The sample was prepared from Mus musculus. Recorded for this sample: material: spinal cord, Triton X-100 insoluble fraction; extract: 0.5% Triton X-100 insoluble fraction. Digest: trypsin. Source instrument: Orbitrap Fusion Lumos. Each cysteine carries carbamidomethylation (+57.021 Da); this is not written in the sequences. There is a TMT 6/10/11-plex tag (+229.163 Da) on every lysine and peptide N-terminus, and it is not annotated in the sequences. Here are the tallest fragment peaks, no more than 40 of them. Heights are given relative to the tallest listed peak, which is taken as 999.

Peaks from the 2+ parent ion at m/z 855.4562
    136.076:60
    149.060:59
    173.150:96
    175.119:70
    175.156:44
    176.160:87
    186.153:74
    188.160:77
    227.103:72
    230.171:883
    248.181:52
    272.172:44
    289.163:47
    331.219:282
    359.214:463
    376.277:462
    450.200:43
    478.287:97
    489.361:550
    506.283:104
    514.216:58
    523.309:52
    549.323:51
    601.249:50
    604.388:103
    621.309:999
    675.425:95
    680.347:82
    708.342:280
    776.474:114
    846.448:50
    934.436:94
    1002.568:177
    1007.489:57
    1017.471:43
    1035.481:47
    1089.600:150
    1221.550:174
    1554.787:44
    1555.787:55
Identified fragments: 376.28 = y_1 +K, 489.36 = y_2 +L, 604.39 = y_3 +D, 675.43 = y_4 +A, 776.47 = y_5 +T, 1002.57 = y_7 +PE, 1089.60 = y_8 +S, 359.21 = b_1 +E, 506.28 = b_2 +F, 621.31 = b_3 +D, 708.34 = b_4 +S, 934.44 = b_6 +PE, 1035.48 = b_7 +T, 1221.55 = b_9 +AD, 1017.47 = b_7-H2O, 331.22 = a_1, 478.29 = a_2, 680.35 = a_4, 1007.49 = a_7, 846.45 = prec-H2O++, 227.10 = internal PE, 514.22 = internal PETAD, 230.17 = whole tag
Match: EFDSPETADLK
Estimated probability: 0.99
Runners-up: n/a
Calculated mass: 1708.8925 Da
Error: +3.1 ppm
Explained intensity: 84%
Cleavages seen: 9 of 10
Taxon: Mus musculus